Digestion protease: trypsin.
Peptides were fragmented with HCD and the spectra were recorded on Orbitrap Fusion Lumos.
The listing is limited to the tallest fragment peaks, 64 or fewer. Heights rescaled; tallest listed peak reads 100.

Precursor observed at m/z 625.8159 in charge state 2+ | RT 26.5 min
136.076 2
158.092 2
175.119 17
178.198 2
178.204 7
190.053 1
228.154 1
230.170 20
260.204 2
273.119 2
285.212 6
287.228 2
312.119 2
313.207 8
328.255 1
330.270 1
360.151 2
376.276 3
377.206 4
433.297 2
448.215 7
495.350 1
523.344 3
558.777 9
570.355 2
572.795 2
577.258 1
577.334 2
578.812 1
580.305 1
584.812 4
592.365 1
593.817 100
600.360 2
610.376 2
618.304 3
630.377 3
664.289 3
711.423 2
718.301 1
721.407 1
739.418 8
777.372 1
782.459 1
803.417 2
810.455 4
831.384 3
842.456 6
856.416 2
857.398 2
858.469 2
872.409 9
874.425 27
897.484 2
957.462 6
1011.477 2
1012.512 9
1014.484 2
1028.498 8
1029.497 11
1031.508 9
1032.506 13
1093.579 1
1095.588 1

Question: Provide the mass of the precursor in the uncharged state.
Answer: 1249.617 Da = 2 × (m/z − 1.00728).

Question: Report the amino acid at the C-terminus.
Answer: The residue is arginine (R).

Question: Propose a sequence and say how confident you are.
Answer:
  (tmt)-M(ox)PLSEASDR - 0.99

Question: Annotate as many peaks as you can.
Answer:
- precursor-CH4SO²⁺, 593.817
- y8, 874.425
- whole tag, 230.170
- y1, 175.119
- b8-CH4SO, 1012.512
- b5-CH4SO, 739.418
- y4, 448.215
- b6-CH4SO, 810.455
- b1, 377.206
- b3-CH4SO, 523.344
- y6, 664.289
- y1-NH3, 158.092
- y2-NH3, 273.119
- y3-NH3, 360.151
- b4-CH4SO, 610.376
- y8-NH3, 857.398
- b7-CH4SO, 897.484
- b5, 803.417
- y8-H2O, 856.416
- y7, 777.372
- y5, 577.258

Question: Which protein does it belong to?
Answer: Ribosome-releasing factor 2, mitochondrial (Gfm2, Q8R2Q4), residues 259 to 267.

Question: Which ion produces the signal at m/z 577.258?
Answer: The ion y5 gives the peak at m/z 577.258; it corresponds to the last 5 residues (EASDR), charge 1+.

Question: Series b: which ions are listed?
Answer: b1 and b5.

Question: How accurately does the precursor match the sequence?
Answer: By calculation the m/z is 625.8160, which means an error of -0.2 ppm.